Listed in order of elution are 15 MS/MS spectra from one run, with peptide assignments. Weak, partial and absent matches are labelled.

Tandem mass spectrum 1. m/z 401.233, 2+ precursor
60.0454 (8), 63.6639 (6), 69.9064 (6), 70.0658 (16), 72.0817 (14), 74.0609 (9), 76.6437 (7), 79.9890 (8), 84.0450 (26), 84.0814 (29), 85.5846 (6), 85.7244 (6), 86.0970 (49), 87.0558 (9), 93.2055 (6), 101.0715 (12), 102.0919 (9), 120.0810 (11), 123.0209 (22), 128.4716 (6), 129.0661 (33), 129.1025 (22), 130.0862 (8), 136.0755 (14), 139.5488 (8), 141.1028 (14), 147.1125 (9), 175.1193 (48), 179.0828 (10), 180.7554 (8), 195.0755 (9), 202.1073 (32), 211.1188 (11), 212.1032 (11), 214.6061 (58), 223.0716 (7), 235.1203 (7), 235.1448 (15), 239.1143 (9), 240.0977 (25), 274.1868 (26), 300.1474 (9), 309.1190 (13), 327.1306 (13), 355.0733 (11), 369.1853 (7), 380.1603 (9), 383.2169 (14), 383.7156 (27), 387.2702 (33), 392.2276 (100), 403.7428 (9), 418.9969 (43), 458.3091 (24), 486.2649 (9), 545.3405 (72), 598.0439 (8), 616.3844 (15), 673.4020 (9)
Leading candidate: QQSALVR, probability 98%
Assigned peaks: 60.0454 is immonium S | 72.0817 is immonium V | 84.0450 is immonium Q-NH3 | 86.0970 is immonium L/I | 101.0715 is a1 | 175.1193 is y1 | 239.1143 is b2-H2O | 240.0977 is b2-NH3 | 274.1868 is y2 | 327.1306 is b3-NH3 | 387.2702 is y3 | 392.2276 is precursor-H2O²⁺ | 458.3091 is y4 | 545.3405 is y5 | 673.4020 is y6

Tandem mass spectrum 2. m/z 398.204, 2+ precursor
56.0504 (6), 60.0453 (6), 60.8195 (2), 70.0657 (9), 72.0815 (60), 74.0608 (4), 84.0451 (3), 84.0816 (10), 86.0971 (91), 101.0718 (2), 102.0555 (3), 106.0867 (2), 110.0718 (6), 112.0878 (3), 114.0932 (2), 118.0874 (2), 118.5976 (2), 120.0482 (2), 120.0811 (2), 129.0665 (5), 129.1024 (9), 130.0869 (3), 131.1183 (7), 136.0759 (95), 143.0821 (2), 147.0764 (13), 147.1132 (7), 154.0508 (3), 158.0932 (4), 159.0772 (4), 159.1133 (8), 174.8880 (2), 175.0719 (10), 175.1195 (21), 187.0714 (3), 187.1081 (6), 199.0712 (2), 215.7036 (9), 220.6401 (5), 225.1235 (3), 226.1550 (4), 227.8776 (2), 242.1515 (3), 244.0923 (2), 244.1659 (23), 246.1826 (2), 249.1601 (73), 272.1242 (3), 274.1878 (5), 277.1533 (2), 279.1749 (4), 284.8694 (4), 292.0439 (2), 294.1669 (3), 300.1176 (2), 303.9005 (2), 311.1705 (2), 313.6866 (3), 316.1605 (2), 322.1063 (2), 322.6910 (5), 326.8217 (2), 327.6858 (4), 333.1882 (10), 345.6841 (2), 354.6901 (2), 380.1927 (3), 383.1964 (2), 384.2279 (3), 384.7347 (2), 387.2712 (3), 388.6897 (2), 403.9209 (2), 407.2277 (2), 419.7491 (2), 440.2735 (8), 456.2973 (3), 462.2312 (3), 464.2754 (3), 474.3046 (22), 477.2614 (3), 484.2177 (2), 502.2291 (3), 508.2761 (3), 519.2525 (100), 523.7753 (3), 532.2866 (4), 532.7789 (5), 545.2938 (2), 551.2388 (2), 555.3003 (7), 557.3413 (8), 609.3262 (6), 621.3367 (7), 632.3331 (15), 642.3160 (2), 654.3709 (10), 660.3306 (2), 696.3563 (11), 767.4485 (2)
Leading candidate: unidentified

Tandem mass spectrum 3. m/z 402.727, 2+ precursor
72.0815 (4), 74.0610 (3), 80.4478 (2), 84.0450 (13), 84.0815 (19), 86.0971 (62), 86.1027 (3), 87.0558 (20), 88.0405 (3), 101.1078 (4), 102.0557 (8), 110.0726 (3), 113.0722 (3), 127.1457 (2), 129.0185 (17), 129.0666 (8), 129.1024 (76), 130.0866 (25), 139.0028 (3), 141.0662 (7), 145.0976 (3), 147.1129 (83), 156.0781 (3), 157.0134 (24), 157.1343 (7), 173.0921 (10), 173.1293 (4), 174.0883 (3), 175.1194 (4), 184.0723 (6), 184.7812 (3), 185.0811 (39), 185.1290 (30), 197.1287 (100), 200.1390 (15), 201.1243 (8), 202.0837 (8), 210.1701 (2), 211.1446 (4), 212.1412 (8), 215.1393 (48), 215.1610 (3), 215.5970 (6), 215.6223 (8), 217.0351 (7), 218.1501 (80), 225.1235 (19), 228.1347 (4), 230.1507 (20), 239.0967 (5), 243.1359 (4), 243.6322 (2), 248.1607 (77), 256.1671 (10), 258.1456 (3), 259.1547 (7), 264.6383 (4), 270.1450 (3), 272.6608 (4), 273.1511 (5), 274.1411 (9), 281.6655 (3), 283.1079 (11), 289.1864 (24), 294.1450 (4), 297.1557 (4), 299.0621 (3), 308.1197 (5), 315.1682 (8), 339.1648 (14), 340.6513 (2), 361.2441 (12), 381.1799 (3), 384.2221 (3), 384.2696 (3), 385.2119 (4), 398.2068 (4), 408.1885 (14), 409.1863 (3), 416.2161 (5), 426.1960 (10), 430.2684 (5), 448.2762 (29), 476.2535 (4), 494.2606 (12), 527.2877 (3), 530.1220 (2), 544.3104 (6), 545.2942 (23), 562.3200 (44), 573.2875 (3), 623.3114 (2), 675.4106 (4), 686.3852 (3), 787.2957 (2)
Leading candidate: ELNSITK, probability 95%
Assigned peaks: 74.0610 is immonium T | 84.0450 is immonium E-H2O | 84.0815 is immonium K-NH3 | 86.0971 is immonium L/I | 87.0558 is immonium N | 101.1078 is immonium K | 102.0557 is a1 | 129.1024 is y1-H2O | 130.0866 is y1-NH3 | 147.1129 is y1 | 215.1393 is a2 | 225.1235 is b2-H2O | 230.1507 is y2-H2O | 243.1359 is b2 | 248.1607 is y2 | 272.6608 is y5-H2O²⁺ | 273.1511 is y5-NH3²⁺ | 281.6655 is y5²⁺ | 297.1557 is internal-LNS-H2O | 315.1682 is internal-LNS | 339.1648 is b3-H2O | 361.2441 is y3 | 416.2161 is internal-NSIT | 426.1960 is b4-H2O | 430.2684 is y4-H2O | 448.2762 is y4 | 544.3104 is y5-H2O | 545.2942 is y5-NH3 | 562.3200 is y5 | 675.4106 is y6

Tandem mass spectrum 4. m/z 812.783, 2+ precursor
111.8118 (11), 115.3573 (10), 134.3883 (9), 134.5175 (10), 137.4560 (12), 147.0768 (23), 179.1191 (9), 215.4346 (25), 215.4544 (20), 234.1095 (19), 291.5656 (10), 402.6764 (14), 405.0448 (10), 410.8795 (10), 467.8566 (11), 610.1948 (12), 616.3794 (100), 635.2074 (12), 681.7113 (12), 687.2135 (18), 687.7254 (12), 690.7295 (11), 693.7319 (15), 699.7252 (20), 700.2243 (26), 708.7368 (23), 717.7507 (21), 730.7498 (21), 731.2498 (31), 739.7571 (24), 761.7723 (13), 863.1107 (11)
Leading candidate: unidentified

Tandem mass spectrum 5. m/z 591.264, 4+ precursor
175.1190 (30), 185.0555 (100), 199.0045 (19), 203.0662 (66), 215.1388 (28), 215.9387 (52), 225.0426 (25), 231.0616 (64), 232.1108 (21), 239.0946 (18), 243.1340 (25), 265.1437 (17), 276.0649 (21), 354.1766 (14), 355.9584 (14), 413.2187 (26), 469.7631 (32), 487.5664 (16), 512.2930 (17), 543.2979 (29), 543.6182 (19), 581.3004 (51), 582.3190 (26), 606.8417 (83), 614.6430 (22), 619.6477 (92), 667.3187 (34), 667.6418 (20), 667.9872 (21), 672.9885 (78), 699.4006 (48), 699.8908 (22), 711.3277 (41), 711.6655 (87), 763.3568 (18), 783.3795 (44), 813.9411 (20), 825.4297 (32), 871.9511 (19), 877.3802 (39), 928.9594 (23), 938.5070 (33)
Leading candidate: DDDC(cam)DDNDGKNQITQRPSLR, probability 90%
Assigned peaks: 175.1190 is y1 | 203.0662 is a2 | 231.0616 is b2 | 581.3004 is y15³⁺ | 606.8417 is y10²⁺ | 619.6477 is y16³⁺ | 672.9885 is y17³⁺ | 699.4006 is y12²⁺ | 711.3277 is y18³⁺ | 711.6655 is y18³⁺ iso1 | 813.9411 is y14²⁺ | 928.9594 is y16²⁺

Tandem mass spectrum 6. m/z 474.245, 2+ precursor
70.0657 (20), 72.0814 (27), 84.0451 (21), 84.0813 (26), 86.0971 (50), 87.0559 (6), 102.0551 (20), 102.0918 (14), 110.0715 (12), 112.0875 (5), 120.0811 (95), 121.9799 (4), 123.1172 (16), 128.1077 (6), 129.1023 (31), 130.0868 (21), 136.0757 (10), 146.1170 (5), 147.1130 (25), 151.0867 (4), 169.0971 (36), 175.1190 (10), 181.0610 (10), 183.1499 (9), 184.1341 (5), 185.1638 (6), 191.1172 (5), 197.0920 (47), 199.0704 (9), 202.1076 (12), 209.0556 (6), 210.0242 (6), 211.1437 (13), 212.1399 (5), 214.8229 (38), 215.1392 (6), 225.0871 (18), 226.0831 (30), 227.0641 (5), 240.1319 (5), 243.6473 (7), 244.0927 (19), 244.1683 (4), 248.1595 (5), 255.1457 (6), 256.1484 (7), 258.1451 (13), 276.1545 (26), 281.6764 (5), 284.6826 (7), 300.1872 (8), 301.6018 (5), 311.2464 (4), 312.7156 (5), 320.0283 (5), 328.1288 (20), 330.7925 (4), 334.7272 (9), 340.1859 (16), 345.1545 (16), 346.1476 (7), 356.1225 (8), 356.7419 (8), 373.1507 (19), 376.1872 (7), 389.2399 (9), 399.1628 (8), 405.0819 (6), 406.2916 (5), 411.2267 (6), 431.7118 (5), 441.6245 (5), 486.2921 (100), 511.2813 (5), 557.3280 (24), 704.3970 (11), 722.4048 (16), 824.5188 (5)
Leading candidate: ENFAPLEK, probability 98%
Assigned peaks: 70.0657 is immonium P | 84.0451 is immonium E-H2O | 84.0813 is immonium K-NH3 | 86.0971 is immonium L/I | 87.0559 is immonium N | 102.0551 is a1 | 120.0811 is immonium F | 129.1023 is y1-H2O | 130.0868 is y1-NH3 | 147.1130 is y1 | 169.0971 is internal-AP | 183.1499 is internal-PL-CO | 211.1437 is internal-PL | 226.0831 is b2-H2O | 227.0641 is b2-NH3 | 243.6473 is y4²⁺ | 244.0927 is b2 | 258.1451 is y2-H2O | 276.1545 is y2 | 340.1859 is internal-PLE | 373.1507 is b3-H2O | 389.2399 is y3 | 411.2267 is internal-APLE | 486.2921 is y4 | 557.3280 is y5 | 704.3970 is y6

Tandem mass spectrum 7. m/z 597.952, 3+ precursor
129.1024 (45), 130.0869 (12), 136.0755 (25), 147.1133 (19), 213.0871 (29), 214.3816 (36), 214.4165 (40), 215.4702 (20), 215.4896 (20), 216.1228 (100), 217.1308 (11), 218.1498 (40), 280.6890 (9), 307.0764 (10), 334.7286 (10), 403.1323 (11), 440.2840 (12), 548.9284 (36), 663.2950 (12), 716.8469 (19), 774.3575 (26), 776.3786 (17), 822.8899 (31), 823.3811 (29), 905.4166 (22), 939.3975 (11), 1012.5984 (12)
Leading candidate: FPDVNEGKEITNDDAK, probability 99%
Assigned peaks: 129.1024 is y1-H2O | 130.0869 is y1-NH3 | 147.1133 is y1 | 217.1308 is a2 | 218.1498 is y2 | 548.9284 is y15³⁺ | 663.2950 is y6 | 716.8469 is y13²⁺ | 774.3575 is y14²⁺ | 776.3786 is y7 | 822.8899 is y15²⁺ | 823.3811 is b15²⁺ | 905.4166 is y8

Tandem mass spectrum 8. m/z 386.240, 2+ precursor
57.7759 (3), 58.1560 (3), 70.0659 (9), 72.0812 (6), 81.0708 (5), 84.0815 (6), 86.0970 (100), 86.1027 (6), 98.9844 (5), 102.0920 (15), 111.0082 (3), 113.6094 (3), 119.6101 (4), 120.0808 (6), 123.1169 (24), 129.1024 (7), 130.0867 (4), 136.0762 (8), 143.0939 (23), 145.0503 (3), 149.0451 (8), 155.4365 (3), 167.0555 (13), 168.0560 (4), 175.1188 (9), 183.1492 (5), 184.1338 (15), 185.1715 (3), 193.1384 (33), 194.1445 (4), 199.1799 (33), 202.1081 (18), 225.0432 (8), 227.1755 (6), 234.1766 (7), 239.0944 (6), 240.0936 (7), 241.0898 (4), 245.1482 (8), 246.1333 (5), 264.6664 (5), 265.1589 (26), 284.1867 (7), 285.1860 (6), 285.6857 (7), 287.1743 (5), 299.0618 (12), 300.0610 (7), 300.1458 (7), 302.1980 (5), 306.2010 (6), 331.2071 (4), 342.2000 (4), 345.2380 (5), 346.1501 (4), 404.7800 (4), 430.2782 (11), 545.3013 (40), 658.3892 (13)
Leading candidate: ILDVVGR, probability 70%
Assigned peaks: 72.0812 is immonium V | 86.0970 is immonium L/I | 175.1188 is y1 | 199.1799 is a2 | 227.1755 is b2 | 331.2071 is y3 | 342.2000 is b3 | 430.2782 is y4 | 545.3013 is y5 | 658.3892 is y6

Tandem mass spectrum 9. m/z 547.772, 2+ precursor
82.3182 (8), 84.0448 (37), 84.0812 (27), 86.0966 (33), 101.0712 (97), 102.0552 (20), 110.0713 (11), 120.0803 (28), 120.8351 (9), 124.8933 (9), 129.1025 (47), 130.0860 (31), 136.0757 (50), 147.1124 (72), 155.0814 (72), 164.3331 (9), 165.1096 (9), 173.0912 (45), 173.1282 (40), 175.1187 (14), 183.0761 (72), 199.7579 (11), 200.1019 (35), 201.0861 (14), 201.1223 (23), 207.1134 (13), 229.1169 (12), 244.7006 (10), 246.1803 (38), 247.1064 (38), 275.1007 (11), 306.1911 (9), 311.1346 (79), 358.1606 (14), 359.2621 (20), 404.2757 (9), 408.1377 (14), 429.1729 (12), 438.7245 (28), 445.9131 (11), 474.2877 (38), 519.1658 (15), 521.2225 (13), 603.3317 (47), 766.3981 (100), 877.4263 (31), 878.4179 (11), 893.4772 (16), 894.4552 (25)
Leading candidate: EAQYEDLVK, probability 99%
Assigned peaks: 84.0448 is immonium E-H2O | 84.0812 is immonium K-NH3 | 86.0966 is immonium L/I | 101.0712 is immonium Q | 102.0552 is a1 | 129.1025 is y1-H2O | 130.0860 is y1-NH3 | 136.0757 is immonium Y | 147.1124 is y1 | 173.0912 is a2 | 183.0761 is b2-H2O | 200.1019 is internal-AQ | 201.0861 is b2 | 201.1223 is internal-DL-CO | 229.1169 is internal-DL | 246.1803 is y2 | 311.1346 is b3-H2O | 358.1606 is internal-EDL | 359.2621 is y3 | 408.1377 is internal-YED | 438.7245 is y7-H2O²⁺ | 474.2877 is y4 | 521.2225 is internal-YEDL | 603.3317 is y5 | 766.3981 is y6 | 877.4263 is y7-NH3 | 894.4552 is y7

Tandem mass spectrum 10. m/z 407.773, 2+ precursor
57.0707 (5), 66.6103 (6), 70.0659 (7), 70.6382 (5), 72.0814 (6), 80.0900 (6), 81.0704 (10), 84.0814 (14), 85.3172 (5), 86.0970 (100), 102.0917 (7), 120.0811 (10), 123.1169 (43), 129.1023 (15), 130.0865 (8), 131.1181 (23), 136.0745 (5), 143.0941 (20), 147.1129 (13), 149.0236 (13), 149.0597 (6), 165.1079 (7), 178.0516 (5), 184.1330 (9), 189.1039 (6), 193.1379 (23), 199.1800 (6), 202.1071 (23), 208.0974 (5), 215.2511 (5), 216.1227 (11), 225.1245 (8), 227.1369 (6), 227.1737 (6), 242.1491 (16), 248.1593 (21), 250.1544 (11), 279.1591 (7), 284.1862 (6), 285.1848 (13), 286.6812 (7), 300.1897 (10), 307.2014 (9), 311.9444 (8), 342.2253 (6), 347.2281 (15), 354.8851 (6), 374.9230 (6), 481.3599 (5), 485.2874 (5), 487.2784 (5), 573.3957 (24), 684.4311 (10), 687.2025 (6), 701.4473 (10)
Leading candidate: LQLIVTK, probability 40% or IQLLVTK, probability 40%
Assigned peaks for the first candidate: 72.0814 is immonium V | 84.0814 is immonium K-NH3 | 86.0970 is immonium L/I | 129.1023 is y1-H2O | 130.0865 is y1-NH3 | 147.1129 is y1 | 225.1245 is b2-NH3 | 242.1491 is b2 | 248.1593 is y2 | 342.2253 is y6-H2O²⁺ | 347.2281 is y3 | 573.3957 is y5 | 684.4311 is y6-NH3 | 701.4473 is y6

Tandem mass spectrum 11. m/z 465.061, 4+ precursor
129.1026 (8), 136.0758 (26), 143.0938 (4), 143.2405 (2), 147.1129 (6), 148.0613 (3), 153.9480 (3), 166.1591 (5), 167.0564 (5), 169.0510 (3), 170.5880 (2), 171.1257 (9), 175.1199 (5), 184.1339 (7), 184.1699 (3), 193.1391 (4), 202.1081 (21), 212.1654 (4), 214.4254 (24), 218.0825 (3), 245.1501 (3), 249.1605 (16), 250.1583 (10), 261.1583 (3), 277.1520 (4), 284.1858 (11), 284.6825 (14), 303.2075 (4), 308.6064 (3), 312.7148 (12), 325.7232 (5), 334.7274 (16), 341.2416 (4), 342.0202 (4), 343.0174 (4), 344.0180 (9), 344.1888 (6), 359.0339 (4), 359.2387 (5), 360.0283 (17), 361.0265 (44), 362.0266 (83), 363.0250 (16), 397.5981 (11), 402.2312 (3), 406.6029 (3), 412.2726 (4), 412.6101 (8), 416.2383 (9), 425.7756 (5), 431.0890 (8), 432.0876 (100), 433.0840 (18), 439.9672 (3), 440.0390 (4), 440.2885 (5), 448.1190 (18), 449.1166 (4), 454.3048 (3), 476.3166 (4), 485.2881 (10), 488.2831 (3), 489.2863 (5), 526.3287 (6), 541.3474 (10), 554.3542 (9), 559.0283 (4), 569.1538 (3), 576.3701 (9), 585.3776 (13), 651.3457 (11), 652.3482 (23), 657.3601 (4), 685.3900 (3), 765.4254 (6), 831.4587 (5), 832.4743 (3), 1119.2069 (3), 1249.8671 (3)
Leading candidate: unknown

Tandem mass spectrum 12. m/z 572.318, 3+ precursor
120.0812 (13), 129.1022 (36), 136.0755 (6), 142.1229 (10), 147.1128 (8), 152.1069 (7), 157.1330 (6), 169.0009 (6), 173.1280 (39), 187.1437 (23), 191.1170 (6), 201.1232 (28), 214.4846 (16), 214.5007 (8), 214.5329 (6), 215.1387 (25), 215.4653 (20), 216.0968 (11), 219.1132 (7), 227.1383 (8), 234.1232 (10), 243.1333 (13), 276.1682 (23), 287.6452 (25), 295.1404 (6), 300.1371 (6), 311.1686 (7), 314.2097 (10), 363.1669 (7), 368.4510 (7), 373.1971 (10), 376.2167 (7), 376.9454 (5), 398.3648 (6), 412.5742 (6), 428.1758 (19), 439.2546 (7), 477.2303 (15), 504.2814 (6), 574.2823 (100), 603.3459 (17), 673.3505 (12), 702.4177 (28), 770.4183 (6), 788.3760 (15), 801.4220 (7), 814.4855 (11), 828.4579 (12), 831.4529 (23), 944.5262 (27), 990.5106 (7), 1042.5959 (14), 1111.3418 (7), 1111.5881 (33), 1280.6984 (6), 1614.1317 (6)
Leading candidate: LTNFKPIIDVPSQDK, probability 99%
Assigned peaks: 120.0812 is immonium F | 129.1022 is y1-H2O | 147.1128 is y1 | 187.1437 is a2 | 215.1387 is b2 | 287.6452 is y5²⁺ | 311.1686 is b3-H2O | 363.1669 is internal-TNF | 428.1758 is internal-PSQD | 439.2546 is internal-PIID | 477.2303 is y4 | 574.2823 is y5 | 673.3505 is y6 | 788.3760 is y7 | 801.4220 is y14²⁺ | 814.4855 is b7 | 1042.5959 is b9 | 1111.5881 is y10

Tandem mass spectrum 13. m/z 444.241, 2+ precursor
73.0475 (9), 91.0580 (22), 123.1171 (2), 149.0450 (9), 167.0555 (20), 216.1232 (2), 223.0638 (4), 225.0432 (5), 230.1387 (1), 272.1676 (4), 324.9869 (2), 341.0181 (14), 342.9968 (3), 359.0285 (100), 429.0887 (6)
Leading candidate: unidentified

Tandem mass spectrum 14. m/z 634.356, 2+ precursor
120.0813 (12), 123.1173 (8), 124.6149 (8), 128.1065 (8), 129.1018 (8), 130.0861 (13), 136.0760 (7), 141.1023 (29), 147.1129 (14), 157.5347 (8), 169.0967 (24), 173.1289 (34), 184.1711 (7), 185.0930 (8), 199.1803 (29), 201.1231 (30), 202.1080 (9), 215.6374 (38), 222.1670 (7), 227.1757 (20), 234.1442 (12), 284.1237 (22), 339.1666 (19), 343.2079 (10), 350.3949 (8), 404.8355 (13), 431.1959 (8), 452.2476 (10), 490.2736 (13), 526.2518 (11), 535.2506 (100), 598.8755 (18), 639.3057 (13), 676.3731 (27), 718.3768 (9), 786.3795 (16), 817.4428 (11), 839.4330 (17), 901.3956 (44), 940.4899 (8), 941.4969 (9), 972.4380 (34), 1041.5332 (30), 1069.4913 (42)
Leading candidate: ILTTYSVFPAR, probability 95%
Assigned peaks: 120.0813 is immonium F | 136.0760 is immonium Y | 199.1803 is a2 | 227.1757 is b2 | 343.2079 is y3 | 490.2736 is y4 | 676.3731 is y6 | 839.4330 is y7 | 940.4899 is y8 | 941.4969 is y8 iso1 | 1041.5332 is y9

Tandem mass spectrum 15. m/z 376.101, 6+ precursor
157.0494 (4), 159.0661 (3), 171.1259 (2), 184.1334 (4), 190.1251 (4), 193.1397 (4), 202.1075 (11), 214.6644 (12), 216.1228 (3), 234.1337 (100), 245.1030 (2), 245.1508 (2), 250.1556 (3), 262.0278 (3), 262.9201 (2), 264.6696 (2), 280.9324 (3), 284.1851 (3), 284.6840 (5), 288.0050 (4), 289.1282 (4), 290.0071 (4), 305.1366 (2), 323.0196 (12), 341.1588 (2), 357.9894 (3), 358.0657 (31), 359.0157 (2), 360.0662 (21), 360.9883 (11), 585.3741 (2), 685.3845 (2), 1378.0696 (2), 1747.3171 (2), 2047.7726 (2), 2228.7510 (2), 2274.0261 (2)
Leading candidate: not identified

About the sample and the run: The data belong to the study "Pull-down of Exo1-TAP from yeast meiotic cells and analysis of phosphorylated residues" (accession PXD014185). Taxonomy: Saccharomyces cerevisiae. Cleaved with trypsin. Measured on Q Exactive HF-X (HCD).